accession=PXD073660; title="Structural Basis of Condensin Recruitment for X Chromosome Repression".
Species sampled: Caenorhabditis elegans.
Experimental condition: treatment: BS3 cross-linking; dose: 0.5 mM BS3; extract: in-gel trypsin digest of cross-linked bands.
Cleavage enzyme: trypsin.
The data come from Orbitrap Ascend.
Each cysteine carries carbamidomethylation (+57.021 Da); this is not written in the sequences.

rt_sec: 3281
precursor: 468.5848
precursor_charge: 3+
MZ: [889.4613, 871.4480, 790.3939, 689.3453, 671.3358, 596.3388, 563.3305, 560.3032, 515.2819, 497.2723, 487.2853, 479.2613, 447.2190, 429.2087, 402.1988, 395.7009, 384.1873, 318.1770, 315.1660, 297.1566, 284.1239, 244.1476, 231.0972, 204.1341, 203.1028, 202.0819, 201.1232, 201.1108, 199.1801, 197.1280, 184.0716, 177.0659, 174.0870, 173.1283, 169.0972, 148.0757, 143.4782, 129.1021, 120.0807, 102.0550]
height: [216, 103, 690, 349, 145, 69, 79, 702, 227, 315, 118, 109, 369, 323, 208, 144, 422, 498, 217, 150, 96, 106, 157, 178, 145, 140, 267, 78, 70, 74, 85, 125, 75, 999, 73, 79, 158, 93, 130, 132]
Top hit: none found
Observed mass: 1402.733 Da